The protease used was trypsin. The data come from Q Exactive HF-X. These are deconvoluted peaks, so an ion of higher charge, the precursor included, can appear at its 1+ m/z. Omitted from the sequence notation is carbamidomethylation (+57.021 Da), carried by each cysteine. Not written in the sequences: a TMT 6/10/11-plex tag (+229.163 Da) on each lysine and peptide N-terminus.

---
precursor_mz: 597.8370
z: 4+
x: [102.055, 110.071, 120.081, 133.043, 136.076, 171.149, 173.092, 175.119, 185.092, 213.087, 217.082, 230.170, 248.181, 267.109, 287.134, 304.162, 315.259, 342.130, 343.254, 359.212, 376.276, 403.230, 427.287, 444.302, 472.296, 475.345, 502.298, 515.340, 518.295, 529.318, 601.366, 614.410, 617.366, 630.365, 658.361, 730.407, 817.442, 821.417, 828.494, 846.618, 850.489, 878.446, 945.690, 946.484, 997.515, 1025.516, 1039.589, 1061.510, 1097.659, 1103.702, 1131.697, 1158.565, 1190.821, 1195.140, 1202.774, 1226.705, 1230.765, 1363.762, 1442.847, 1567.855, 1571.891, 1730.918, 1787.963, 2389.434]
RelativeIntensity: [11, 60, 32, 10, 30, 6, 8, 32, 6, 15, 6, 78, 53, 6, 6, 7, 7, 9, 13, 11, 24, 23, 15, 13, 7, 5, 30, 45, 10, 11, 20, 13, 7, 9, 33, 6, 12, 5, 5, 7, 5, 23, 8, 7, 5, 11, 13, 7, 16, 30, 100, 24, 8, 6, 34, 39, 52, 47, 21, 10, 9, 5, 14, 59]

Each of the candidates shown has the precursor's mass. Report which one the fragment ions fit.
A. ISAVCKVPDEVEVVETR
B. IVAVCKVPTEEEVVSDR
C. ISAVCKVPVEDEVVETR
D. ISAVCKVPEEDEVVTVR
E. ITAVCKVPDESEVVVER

Which one? E, ITAVCKVPDESEVVVER.

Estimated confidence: near certain, 99%
Peak assignments: 175.119 = y1, 304.162 = y2, 403.230 = y3, 502.298 = y4, 601.366 = y5, 730.407 = y6, 817.442 = y7, 946.484 = y8, 1061.510 = y9, 1158.565 = y10, 343.254 = b1, 444.302 = b2, 515.340 = b3, 614.410 = b4, 1131.697 = b6, 1230.765 = b7, 1442.847 = b9, 1571.891 = b10, 1787.963 = b12, 287.134 = y2-17, 315.259 = a1, 1103.702 = a6, 1202.774 = a7, 342.130 = internal PDE, 617.366 = internal VCK, 102.055 = immonium E, 133.043 = immonium C(cam), 230.170 = intact tag